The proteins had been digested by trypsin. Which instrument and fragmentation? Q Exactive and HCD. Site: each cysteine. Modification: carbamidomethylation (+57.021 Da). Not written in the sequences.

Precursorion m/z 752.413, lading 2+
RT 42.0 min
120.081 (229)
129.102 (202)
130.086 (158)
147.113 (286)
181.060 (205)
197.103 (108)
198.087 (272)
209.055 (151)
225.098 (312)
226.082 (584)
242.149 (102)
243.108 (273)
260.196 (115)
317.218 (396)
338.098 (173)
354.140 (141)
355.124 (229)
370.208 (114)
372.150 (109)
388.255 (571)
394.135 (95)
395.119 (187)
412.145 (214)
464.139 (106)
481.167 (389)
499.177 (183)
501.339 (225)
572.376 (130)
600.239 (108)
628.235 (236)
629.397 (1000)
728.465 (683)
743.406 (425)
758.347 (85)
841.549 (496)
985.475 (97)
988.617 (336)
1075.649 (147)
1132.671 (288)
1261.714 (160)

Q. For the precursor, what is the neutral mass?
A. The calculation (m/z − 1.00728) × 2 returns 1502.811 Da.

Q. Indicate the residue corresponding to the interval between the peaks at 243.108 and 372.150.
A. Difference 129.042, in line with glutamate (E) (residue mass 129.043).

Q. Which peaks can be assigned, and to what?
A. 629.397 y7, 728.465 y8, 226.082 b2-NH3, 388.255 y4, 841.549 y9, 743.406 p-H2O^2+, 317.218 y3, 988.617 y10, 225.098 b2-H2O, 1132.671 y12, 147.113 y1, 243.108 b2, 120.081 imm. F, 355.124 b3-NH3, 501.339 y5, 412.145 b4-NH3, 129.102 y1-H2O, 499.177 b5-NH3, 1261.714 y13, 130.086 y1-NH3, 1075.649 y11, 354.140 b3-H2O, 572.376 y6, 260.196 y2, 372.150 b3, 242.149 internal GAI, 985.475 b10-H2O, 758.347 b7-H2O

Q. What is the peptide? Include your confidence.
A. QNEGSFLVGAIAGLK (near certain)

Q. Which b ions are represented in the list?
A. b2 and b3.